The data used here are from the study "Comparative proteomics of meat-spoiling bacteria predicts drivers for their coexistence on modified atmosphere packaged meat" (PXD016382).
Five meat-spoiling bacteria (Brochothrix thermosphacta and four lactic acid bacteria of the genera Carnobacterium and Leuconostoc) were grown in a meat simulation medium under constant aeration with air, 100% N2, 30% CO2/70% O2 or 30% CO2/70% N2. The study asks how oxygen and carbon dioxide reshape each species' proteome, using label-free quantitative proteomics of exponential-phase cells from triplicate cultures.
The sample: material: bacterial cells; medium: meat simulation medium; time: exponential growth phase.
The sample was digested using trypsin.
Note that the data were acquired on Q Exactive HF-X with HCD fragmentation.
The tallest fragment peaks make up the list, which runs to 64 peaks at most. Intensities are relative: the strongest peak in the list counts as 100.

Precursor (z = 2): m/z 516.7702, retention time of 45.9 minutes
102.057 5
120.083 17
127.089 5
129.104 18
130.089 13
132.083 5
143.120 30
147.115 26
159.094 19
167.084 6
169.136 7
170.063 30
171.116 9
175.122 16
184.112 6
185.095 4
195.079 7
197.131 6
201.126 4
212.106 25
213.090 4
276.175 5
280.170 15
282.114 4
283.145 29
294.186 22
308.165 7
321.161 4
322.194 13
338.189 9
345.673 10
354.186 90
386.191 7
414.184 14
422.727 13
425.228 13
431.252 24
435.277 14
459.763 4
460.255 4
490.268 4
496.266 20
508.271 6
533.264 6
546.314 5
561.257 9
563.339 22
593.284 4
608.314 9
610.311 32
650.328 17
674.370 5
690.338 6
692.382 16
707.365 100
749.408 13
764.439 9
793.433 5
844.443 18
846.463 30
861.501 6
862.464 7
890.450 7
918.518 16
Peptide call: (pyro)-ETLPNAMFK 0.75
Peaks accounted for:
E immonium	102.057
F immonium	120.083
y1-H2O	129.104
y1-NH3	130.089
y1	147.115
internal PN-CO	184.112
a2	185.095
b2-H2O	195.079
internal PN	212.106
b2	213.090
y2-H2O	276.175
internal PNA	283.145
y2	294.186
b3-H2O	308.165
y6-NH3²⁺	345.673
y6²⁺	354.186
internal PNAM	414.184
y3	425.228
y4	496.266
internal PNAMF	561.257
y5-NH3	593.284
b6	608.314
y5	610.311
y6-NH3	690.338
y6	707.365